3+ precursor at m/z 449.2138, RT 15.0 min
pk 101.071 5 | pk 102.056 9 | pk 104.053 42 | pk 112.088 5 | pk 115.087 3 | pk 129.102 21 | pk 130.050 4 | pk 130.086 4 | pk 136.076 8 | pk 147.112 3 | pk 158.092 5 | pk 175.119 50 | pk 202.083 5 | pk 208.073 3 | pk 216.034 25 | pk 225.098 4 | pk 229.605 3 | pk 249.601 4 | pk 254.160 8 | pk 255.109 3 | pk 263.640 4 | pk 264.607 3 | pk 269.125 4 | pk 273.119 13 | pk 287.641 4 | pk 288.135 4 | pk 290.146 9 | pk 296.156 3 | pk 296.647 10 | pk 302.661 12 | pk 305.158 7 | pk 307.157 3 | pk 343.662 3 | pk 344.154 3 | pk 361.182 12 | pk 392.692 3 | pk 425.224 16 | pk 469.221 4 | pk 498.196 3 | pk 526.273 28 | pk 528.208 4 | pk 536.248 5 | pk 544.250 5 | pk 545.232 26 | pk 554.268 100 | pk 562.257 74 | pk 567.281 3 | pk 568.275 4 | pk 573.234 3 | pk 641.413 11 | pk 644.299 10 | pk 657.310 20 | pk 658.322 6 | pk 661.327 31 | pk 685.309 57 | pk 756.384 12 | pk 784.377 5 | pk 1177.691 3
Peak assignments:
y1 +R: 175.119
y2 +D: 290.146
y3 +A: 361.182
y5 +NS: 562.257
y6 +V: 661.327
b2 +RP: 254.160
b4 +GN: 425.224
b5 +E: 554.268
b6 +M: 685.309
b7 +V: 784.377
b7(2+): 392.692
y1-NH3: 158.092
y2-NH3: 273.119
y3-NH3: 344.154
y5-H2O: 544.250
y5-NH3: 545.232
y6-NH3: 644.299
b5-NH3(2+): 269.125
a5: 526.273
a6: 657.310
a7: 756.384
internal NS: 202.083
immonium E: 102.056
immonium M: 104.053
immonium R-NH3: 112.088
Proposed peptide: RPGNEMVNSADR
Assignment confidence: high
Mods: none
Intensity explained: 74%
Bond coverage: 8 of 11
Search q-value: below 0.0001
Protein match: Ubiquitin protein ligase BRE1 (EmuJ_000836300, A0A068YBV6)
Residues: 92-103
Protein's organism: Echinococcus multilocularis
Precursor neutral mass: 1344.620 Da
Stretches of unproven order: R1-P2, G3-N4, N8-S9

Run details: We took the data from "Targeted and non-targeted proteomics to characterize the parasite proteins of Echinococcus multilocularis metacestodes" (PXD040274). The origin of the sample is Echinococcus multilocularis. Sample conditions: material: metacestode vesicle tissue; method: nanoLC C18, Q Exactive, data-dependent label-free. The digest was prepared with trypsin. Fragmented by HCD.